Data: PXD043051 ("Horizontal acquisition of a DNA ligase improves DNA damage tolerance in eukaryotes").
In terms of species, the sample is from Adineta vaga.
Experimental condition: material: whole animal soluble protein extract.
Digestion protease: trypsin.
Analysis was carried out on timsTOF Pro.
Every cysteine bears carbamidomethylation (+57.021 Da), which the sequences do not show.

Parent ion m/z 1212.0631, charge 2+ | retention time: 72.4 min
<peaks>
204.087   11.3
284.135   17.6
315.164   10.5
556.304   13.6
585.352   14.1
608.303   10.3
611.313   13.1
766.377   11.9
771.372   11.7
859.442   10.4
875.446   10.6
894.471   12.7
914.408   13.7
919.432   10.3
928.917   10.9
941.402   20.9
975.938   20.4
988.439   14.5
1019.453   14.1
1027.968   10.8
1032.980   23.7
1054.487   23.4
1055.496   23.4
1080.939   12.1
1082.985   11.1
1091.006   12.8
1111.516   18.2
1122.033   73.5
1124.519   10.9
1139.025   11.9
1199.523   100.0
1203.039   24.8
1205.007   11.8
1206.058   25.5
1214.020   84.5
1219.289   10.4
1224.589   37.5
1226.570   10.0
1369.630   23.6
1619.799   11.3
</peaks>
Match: LMDLDSEHLGIPDTDYSCTIK (highly likely, 90%)
Calculated mass: 2422.1032 Da; Intensity explained: 41%; Cleavages seen: 9 of 20; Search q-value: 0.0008; Neutral mass: 2422.112 Da; Order not shown by the fragments: L1-L4, D5-E7, P12-D15, S17-I20
Peak annotations: 608.303 y5; 771.372 y6; 941.402 b8; 975.938 y17++; 1054.487 b9; 1055.496 b9 isotope; 1111.516 b10; 1139.025 b20++; 1199.523 y10; 1203.039 parent-H2O++; 1224.589 b11; 1369.630 y12; 1619.799 y14